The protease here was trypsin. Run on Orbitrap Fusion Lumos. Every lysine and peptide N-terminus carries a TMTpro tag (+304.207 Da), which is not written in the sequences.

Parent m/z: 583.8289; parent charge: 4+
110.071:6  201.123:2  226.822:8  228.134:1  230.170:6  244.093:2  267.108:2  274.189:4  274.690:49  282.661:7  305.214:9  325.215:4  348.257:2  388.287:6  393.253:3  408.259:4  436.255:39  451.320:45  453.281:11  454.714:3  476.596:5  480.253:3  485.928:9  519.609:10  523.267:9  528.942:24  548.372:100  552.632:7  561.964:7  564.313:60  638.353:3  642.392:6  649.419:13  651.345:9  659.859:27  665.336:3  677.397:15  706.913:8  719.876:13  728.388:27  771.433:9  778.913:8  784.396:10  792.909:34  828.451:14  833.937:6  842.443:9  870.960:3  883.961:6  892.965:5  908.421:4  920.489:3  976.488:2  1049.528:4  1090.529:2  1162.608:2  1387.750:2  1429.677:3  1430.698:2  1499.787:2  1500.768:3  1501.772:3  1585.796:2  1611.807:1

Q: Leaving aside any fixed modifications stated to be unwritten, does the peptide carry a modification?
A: Modifications to report: none.

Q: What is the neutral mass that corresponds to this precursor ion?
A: 2331.286 Da [(m/z − 1.00728) × 4].

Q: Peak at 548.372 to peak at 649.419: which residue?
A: They sit 101.047 apart, and that matches threonine (T) (residue mass 101.048).

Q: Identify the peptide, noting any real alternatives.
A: MQLNEELRHEVTPK
Certainty: high

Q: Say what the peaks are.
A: 110.071 = immonium H | 201.123 = int(VT) | 228.134 = int(LN) | 244.093 = int(NE) | 267.108 = int(HE) | 274.690 = y2(2+) | 305.214 = tag ion | 325.215 = y3(2+) | 408.259 = a1 | 436.255 = b1 | 451.320 = y1 | 485.928 = b9(3+) | 528.942 = b10(3+) | 548.372 = y2 | 561.964 = b11(3+) | 564.313 = b2 | 642.392 = y8(2+) | 649.419 = y3 | 651.345 = b8-17(2+) | 659.859 = b8(2+) | 677.397 = b3 | 706.913 = y9(2+) | 719.876 = b9-17(2+) | 728.388 = b9(2+) | 771.433 = y10(2+) | 784.396 = b10-17(2+) | 792.909 = b10(2+) | 828.451 = y11(2+) | 833.937 = b11-17(2+) | 842.443 = b11(2+) | 883.961 = b12-18(2+) | 892.965 = b12(2+) | 920.489 = b5 | 1049.528 = b6 | 1162.608 = b7

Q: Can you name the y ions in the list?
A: y1, y2, y3, y8, y9, y10 and y11.

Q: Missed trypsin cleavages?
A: Yes; the enzyme missed 1, after R8.